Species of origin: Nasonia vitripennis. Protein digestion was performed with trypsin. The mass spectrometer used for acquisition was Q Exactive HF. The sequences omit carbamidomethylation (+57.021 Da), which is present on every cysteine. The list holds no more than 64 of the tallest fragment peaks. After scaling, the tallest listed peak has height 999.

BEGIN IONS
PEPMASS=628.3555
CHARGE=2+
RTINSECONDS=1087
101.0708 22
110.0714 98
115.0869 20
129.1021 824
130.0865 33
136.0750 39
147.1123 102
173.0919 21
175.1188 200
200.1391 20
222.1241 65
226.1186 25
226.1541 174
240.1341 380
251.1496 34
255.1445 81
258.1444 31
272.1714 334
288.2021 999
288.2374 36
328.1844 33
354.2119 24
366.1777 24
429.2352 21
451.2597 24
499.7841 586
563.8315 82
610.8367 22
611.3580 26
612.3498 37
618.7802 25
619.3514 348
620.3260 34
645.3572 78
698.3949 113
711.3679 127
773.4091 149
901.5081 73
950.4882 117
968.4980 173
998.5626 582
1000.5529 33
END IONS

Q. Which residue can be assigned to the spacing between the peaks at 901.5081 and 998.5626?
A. Between the peaks lies a gap of 97.0545, matching proline (P), for which the residue mass is 97.0528.

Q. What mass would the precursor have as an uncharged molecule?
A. The value is 1254.696 Da, the product of (m/z − 1.00728) and 2.

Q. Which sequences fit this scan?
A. EKPKQELDLR
Reliability: very strong
Next best: none

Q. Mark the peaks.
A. y2 288.2021, y8(2+) 499.7841, y8 998.5626, b2-18 240.1341, prec-18(2+) 619.3514, y1 175.1188, internal-KP 226.1541, b8 968.4980, y6 773.4091, internal-PKQELD 711.3679, b8-18 950.4882, y9(2+) 563.8315, y5 645.3572, y7 901.5081, b2 258.1444, y7(2+) 451.2597, internal-PKQ 354.2119, immonium Q 101.0708